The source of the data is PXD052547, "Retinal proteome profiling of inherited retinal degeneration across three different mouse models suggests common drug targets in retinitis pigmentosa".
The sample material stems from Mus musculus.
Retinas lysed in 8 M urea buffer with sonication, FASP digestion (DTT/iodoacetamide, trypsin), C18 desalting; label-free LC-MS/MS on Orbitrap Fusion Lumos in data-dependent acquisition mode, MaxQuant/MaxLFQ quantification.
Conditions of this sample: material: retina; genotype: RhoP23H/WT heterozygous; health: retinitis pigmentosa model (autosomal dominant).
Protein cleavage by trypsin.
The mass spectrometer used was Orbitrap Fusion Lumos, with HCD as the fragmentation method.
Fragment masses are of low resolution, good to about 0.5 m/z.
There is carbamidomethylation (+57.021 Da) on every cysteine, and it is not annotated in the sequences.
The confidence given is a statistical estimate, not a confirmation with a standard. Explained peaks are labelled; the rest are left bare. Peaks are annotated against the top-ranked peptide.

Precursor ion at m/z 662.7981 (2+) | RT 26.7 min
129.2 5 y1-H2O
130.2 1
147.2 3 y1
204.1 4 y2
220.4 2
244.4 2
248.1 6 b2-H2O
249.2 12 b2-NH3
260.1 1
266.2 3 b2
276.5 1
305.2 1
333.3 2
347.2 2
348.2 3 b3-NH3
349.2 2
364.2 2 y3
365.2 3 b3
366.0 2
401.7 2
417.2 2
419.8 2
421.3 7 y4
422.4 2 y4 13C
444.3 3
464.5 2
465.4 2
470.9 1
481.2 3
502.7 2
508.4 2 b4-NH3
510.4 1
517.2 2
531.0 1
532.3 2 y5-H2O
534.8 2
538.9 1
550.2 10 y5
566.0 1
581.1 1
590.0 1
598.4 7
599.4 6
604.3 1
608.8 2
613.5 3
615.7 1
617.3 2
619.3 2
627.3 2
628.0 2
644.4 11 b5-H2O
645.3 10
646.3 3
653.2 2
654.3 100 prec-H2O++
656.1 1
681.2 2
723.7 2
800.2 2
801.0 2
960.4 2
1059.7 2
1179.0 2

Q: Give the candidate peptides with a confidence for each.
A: QHVCHIEGCGK (secure, 99%)